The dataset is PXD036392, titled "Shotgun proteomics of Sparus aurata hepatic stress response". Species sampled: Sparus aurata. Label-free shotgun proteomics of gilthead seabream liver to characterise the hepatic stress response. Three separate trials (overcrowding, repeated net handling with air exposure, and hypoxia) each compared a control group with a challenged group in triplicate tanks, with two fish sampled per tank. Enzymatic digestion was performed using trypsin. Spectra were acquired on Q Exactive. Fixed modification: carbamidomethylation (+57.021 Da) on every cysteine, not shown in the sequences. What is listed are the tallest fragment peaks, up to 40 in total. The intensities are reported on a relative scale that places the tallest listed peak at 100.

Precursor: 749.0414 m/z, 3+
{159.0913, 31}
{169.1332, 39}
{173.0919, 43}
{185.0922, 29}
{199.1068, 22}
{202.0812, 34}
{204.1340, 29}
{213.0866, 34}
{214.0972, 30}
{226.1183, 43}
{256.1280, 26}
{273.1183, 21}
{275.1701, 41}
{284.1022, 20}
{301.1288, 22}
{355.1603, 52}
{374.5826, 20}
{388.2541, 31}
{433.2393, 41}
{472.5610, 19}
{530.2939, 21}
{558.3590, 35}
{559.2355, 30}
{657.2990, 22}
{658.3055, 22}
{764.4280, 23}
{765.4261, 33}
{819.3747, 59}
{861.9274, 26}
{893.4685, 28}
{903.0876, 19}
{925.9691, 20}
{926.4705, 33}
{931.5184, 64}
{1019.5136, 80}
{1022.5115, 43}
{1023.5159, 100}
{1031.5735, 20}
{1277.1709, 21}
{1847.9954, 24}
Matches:
#1 WNPSATPSSTGEVGSQTGIIAGK, high, 90%
Modified residues: none; Mass error: +0.1 ppm; Intensity explained: 28%; Bonds covered: 7 of 22; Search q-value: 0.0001; Protein: Glycogen debranching enzyme (AGL, A0A671UFB2); Precursor neutral mass: 2244.102 Da
Peak annotations: y2+ at 204.1340 | y3+ at 275.1701 | y4+ at 388.2541 | y6+ at 558.3590 | y10+ at 931.5184 | b2+ at 301.1288 | b6+ at 657.2990 | b2-NH3+ at 284.1022 | int PSA at 256.1280 | int GSQ at 273.1183 | int PSSTGE at 559.2355 | W immonium at 159.0913